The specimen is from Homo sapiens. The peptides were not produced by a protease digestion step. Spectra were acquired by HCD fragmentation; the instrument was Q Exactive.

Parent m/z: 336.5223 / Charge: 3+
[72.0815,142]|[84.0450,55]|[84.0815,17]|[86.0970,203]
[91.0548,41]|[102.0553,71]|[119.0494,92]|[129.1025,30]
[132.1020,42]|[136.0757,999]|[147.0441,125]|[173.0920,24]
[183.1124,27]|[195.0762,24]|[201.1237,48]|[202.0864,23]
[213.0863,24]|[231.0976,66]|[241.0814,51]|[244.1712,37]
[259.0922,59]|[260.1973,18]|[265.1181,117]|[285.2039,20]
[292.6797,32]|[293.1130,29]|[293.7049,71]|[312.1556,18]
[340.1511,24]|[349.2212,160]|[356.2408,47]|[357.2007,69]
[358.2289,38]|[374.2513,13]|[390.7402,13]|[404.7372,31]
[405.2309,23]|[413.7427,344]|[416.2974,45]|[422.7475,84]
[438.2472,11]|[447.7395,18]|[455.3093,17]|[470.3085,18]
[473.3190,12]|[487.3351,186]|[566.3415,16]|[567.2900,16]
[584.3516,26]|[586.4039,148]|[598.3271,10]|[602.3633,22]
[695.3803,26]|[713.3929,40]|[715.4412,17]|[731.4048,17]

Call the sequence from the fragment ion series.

The 3+ precursor ion, m/z 336.5223, has neutral mass 1006.545 Da.

Beginning at water plus a proton (19.018), read the y ions from the C-terminus:
y1 132.1020: +113.0842 = L/I
y2 260.1973: +128.0953 = K
y3 416.2974: +156.1001 = R
y4 487.3351: +71.0377 = A
y5 586.4039: +99.0688 = V
y6 715.4412: +129.0373 = E
Going from the last y ion to the whole peptide (MH+): 292.11 = possibly E + Y (order not shown)

What the steps support is [292.11]EVARKL; they leave the rest open. Any L could be I.

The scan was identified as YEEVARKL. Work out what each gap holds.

Gap 292.11 -> YE (292.106)
Total: 1006.545 Da calculated, 1006.545 Da from the precursor.

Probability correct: 0.99
Interpreted peaks:
imm(V)	72.08
imm(E-H2O)	84.05
imm(K-NH3)	84.08
imm(L/I)	86.10
imm(E)	102.06
y1	132.10
imm(Y)	136.08
EE-CO internal	231.10
EE-H2O internal	241.08
y4^2+	244.17
EE internal	259.09
y2	260.20
a2	265.12
RK internal	285.20
b2	293.11
y5^2+	293.70
y6-H2O^2+	349.22
ARK internal	356.24
y6^2+	358.23
y7-H2O^2+	413.74
y3	416.30
y7^2+	422.75
VARK internal	455.31
y4-NH3	470.31
y4	487.34
y5	586.40
y6	715.44